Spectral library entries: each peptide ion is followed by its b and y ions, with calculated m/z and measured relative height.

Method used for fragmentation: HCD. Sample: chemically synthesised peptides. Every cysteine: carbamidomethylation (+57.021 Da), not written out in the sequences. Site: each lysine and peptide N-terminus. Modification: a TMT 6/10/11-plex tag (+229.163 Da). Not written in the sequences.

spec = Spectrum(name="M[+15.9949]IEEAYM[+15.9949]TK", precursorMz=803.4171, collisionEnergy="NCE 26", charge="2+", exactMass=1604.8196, data=[(376.276, 84, "y1"), (377.206, 100, "b1"), (477.323, 53, "y2"), (490.290, 60, "b2"), (619.332, 50, "b3"), (624.359, 34, "y3"), (748.375, 74, "b4"), (787.422, 49, "y4"), (819.412, 50, "b5"), (858.459, 72, "y5"), (982.475, 37, "b6"), (987.502, 63, "y6"), (1116.544, 71, "y7"), (1129.511, 21, "b7"), (1229.629, 76, "y8")])

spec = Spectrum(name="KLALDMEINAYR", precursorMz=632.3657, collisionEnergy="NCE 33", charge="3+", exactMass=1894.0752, data=[(175.119, 44, "y1"), (294.218, 18, "b1 2+"), (338.182, 3, "y2"), (350.760, 22, "b2 2+"), (386.278, 54, "b3 2+"), (409.219, 12, "y3"), (442.820, 23, "b4 2+"), (500.334, 100, "b5 2+"), (506.232, 4, "y8 2+"), (523.262, 11, "y4"), (565.854, 19, "b6 2+"), (587.428, 4, "b1"), (630.375, 82, "b7 2+"), (636.346, 23, "y5"), (686.917, 24, "b8 2+"), (743.939, 33, "b9 2+"), (765.389, 9, "y6"), (771.549, 2, "b3"), (779.457, 21, "b10 2+"), (860.989, 10, "b11 2+"), (896.429, 34, "y7"), (999.660, 3, "b5"), (1011.456, 14, "y8"), (1124.541, 12, "y9"), (1195.578, 8, "y10"), (1308.662, 4, "y11")])

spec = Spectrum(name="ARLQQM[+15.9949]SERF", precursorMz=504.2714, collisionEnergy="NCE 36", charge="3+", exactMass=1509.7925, data=[(166.086, 40, "y1"), (229.158, 30, "b2 2+"), (301.207, 20, "b1"), (322.187, 60, "y2"), (349.729, 20, "b4 2+"), (413.758, 30, "b5 2+"), (451.230, 50, "y3"), (538.262, 100, "y4"), (570.393, 50, "b3"), (595.313, 20, "b8 2+"), (685.297, 10, "y5")])

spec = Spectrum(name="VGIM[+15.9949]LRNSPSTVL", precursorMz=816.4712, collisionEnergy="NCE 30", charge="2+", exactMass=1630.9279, data=[(231.170, 22, "y2"), (329.239, 100, "b1"), (386.260, 22, "b2"), (499.344, 33, "b3"), (515.307, 11, "b7 2+"), (516.303, 22, "y5"), (558.823, 11, "b8 2+"), (646.380, 11, "b4"), (701.390, 67, "b11 2+"), (750.924, 78, "b12 2+"), (1303.704, 22, "y12")])

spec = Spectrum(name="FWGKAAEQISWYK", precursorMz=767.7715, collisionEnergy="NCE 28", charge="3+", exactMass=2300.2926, data=[(376.276, 18, "y1"), (377.239, 18, "b1"), (524.821, 9, "b5 2+"), (539.339, 27, "y2"), (560.339, 18, "b6 2+"), (624.861, 36, "b7 2+"), (688.890, 64, "b8 2+"), (725.418, 18, "y3"), (745.432, 100, "b9 2+"), (788.948, 45, "b10 2+"), (812.450, 55, "y4"), (869.998, 9, "y11 2+"), (925.534, 9, "y5"), (963.038, 9, "y12 2+"), (963.519, 18, "b12 2+")])

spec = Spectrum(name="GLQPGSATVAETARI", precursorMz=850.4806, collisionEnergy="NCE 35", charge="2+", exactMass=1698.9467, data=[(287.192, 20, "b1"), (288.203, 3, "y2"), (359.240, 4, "y3"), (400.276, 48, "b2"), (460.288, 16, "y4"), (528.334, 100, "b3"), (586.817, 1, "y12 2+"), (589.330, 2, "y5"), (660.367, 4, "y6"), (682.409, 4, "b5"), (759.436, 3, "y7"), (769.441, 5, "b6"), (784.933, 14, "b14 2+"), (840.478, 6, "b7"), (860.484, 5, "y8"), (931.521, 5, "y9"), (941.525, 8, "b8"), (1018.553, 2, "y10"), (1040.594, 6, "b9"), (1075.574, 5, "y11"), (1111.631, 5, "b10"), (1172.627, 54, "y12"), (1240.673, 4, "b11"), (1300.686, 9, "y13"), (1341.721, 2, "b12"), (1413.770, 3, "y14")])

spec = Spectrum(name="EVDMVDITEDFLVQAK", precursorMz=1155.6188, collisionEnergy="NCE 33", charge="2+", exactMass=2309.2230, data=[(359.213, 44, "b1"), (376.276, 60, "y1"), (447.313, 40, "y2"), (458.281, 25, "b2"), (573.308, 100, "b3"), (575.371, 74, "y3"), (674.440, 25, "y4"), (704.349, 36, "b4"), (787.524, 10, "y5"), (803.417, 24, "b5"), (918.444, 83, "b6"), (934.592, 21, "y6"), (1031.528, 37, "b7"), (1049.619, 10, "y7"), (1132.576, 6, "b8"), (1261.618, 6, "b9"), (1279.710, 7, "y9"), (1376.645, 20, "b10"), (1392.794, 7, "y10")])

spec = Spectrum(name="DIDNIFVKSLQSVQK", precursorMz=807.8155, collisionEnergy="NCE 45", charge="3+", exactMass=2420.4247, data=[(345.197, 100, "b1"), (376.276, 52, "y1"), (458.281, 20, "b2"), (504.334, 35, "y2"), (573.308, 97, "b3"), (603.403, 14, "y3"), (687.351, 93, "b4"), (690.435, 26, "y4"), (702.419, 12, "b8 2+"), (737.971, 2, "y9 2+"), (745.935, 9, "b9 2+"), (800.435, 54, "b5"), (802.477, 8, "b10 2+"), (811.506, 3, "y10 2+"), (818.493, 12, "y5"), (866.506, 6, "b11 2+"), (910.022, 2, "b12 2+"), (931.577, 7, "y6"), (947.504, 46, "b6"), (959.556, 1, "b13 2+"), (1018.609, 18, "y7"), (1046.572, 19, "b7"), (1375.867, 2, "y8"), (1403.830, 2, "b8")])